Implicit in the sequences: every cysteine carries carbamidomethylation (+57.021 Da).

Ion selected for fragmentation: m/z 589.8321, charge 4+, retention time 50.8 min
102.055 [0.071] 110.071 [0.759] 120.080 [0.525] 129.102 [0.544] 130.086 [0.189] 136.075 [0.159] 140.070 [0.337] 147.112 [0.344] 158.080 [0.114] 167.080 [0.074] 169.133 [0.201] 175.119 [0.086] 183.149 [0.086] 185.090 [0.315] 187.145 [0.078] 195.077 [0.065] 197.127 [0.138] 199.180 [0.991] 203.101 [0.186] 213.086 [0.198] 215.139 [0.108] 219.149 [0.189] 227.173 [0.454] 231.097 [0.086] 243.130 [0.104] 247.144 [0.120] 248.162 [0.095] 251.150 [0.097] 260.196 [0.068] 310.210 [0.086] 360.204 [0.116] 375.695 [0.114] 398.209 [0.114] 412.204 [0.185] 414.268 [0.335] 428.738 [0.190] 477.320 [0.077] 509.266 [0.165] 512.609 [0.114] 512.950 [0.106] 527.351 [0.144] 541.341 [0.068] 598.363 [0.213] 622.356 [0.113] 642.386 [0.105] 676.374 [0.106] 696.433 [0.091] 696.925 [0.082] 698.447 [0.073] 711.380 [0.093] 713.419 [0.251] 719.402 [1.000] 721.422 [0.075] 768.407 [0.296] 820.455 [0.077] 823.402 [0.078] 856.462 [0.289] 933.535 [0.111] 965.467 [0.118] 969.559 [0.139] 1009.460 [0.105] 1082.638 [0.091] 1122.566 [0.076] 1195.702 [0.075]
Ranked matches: {"LLEM[+15.9949]GYKNPVLLLHPLGGFTK": "99%"}
Modifications: oxidation on M4 | Mass error: -1.3 ppm | Explained intensity: 61% | Bonds covered: 11 of 20 | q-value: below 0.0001 | Precursor neutral mass: 2355.299 Da
Annotation:
  719.402 y7
  199.180 a2
  110.071 immonium H
  129.102 y1-H2O
  120.080 immonium F
  227.173 b2
  147.112 y1
  856.462 y8
  598.363 y11^2
  169.133 int PV-CO
  428.738 y8^2
  130.086 y1-NH3
  509.266 y5
  136.075 immonium Y
  969.559 y9
  197.127 int PV
  965.467 b8
  360.204 y7^2
  622.356 y6
  215.139 int LE-CO
  243.130 int LE
  251.150 int LH
  248.162 y2
  696.433 y13^2
  1082.638 y10
  310.210 int PVL
  1195.702 y11
  102.055 immonium E

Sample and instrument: Source organism: Arabidopsis thaliana. Peptides were produced with trypsin as the protease. Instrument used: Q Exactive Plus.